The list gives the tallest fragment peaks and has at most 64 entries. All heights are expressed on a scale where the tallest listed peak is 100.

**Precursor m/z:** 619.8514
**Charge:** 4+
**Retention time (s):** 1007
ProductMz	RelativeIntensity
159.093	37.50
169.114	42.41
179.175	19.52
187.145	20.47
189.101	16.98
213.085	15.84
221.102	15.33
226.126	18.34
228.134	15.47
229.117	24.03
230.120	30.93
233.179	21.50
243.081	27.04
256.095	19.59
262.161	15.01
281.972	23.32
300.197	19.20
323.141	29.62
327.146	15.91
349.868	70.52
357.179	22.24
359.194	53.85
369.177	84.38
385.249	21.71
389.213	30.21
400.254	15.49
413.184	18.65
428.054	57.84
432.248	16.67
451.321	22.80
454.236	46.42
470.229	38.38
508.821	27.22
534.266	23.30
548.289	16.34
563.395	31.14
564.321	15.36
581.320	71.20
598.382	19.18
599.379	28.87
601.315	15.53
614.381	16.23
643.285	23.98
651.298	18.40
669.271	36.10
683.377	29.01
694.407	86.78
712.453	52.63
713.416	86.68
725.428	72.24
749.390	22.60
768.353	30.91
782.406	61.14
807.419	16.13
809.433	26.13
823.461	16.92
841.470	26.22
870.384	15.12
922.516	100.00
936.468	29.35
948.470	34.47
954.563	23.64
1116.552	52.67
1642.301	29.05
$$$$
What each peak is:
y1 +K(+304.21) 451.321
y2 +F 598.382
y3 +D 713.416
y4 +Q 841.470
y5 +L 954.563
b2 +(+304.21)-EF 581.320
b3 +L 694.407
b4 +D 809.433
b5 +L 922.516
y4-H2O 823.461
Leading candidate: (+304.21)-EFLDLLGDTITLQDFK(+304.21)
Probability correct: 0.99
PTMs: a TMTpro tag on the N-terminus and a TMTpro tag on K16; Elemental formula: C102[13C]14H184N20[15N]4O34; Intensity explained: 23%; Precursor neutral mass: 2475.376 Da

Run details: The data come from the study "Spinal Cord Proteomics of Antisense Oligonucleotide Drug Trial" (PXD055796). Material from Homo sapiens was analysed. Conditions of this sample: run type: fraction series; material: spinal cord tissue; extract: high-pH reversed-phase peptide fraction; fraction: 05. The digestion used trypsin. Which instrument and fragmentation? Orbitrap Astral and HCD.